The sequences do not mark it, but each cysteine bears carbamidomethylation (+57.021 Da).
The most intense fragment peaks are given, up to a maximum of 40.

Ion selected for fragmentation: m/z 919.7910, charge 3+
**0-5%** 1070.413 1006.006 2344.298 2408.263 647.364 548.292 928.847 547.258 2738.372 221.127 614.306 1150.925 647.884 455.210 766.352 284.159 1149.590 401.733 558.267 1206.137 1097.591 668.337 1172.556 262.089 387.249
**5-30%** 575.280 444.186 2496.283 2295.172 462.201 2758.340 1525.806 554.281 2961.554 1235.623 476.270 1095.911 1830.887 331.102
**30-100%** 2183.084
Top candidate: CTSLLPLEDVVTVVTHEDCITEVK
Posterior probability: 60%
Observed mass: 2756.351 Da
What each peak is:
| m/z | ion |
|---|---|
| 476.270 | y(4) |
| 2183.084 | y(19) |
| 2496.283 | y(22) |
| 462.201 | b(4) |
| 575.280 | b(5) |
| 444.186 | b(4)-18 |
| 455.210 | int(PLED) |
| 554.281 | int(PLEDV) |

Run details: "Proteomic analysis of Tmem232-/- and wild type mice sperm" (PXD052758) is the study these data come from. The sample material stems from Mus musculus. Enzyme used for proteolysis: trypsin. Data acquired on timsTOF Pro. Where isotope peaks gave a fragment's charge, it was converted to its singly charged m/z.